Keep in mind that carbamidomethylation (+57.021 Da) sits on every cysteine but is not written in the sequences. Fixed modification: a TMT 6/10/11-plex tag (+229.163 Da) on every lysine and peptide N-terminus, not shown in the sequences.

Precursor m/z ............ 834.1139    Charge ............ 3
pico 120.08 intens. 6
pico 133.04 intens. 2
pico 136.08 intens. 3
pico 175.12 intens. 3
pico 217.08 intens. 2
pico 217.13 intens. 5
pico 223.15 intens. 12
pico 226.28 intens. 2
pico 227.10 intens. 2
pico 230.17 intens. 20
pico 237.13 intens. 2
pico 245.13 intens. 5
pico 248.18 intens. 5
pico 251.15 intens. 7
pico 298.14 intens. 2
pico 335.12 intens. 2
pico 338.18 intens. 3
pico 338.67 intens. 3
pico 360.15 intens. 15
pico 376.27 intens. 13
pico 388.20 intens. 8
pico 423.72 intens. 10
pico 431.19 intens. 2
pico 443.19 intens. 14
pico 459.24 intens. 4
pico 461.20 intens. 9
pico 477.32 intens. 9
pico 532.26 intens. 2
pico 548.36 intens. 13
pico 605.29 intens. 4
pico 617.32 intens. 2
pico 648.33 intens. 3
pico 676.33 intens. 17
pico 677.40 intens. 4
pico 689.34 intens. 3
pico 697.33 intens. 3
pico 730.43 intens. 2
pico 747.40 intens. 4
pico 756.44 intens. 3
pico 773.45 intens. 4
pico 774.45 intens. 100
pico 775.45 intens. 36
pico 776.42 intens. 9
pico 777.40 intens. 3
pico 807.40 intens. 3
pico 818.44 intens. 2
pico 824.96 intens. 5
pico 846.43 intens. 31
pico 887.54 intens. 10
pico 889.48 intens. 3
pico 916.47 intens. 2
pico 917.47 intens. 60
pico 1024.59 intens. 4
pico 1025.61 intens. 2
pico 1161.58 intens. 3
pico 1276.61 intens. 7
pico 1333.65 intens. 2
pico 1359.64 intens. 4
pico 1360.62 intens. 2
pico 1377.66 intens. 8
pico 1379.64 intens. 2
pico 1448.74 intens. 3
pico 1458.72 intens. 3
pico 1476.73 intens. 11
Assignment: GGTCAVAAPFDTVHIPEATK
Estimated confidence: 0.99
Modifications: only the fixed ones | Mass error: +0.1 ppm | Backbone bonds with an ion: 14 of 19 | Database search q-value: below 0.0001 | Taxon: Homo sapiens | Observed mass: 2499.320 Da | Order not shown by the fragments: G1-C4, V6-A7, P9-F10
Peak annotations:
Imm-F: 120.08
Imm-C(cam): 133.04
DT internal: 217.08
PF-CO internal: 217.13
HI-CO internal: 223.15
PE internal: 227.10
tag ion: 230.17
VH internal: 237.13
PF internal: 245.13
HI internal: 251.15
PEA internal: 298.14
TVH internal: 338.18
PFD internal: 360.15
y1+: 376.27
APFD internal: 431.19
PFDT internal: 461.20
y2+: 477.32
y3+: 548.36
b4+: 605.29
a5+: 648.33
b5+: 676.33
y4+: 677.40
PFDTVH internal: 697.33
y5-H2O+: 756.44
y5+: 774.45
b14++: 807.40
a7+: 818.44
b7+: 846.43
y6+: 887.54
a8+: 889.48
b8+: 917.47
y7+: 1024.59
b10+: 1161.58
b11+: 1276.61
b12-H2O+: 1359.64
b12+: 1377.66
a13+: 1448.74
b13-H2O+: 1458.72
b13+: 1476.73

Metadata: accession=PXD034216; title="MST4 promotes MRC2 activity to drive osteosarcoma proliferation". Sampled organism(s): Homo sapiens. The sample: strain: SaOS-2; material: osteosarcoma cells; tmt mix: MST4 overexpression and empty vector control, three replicates each. The protease used was trypsin. The instrument in this experiment was Orbitrap Fusion; ions were fragmented by HCD.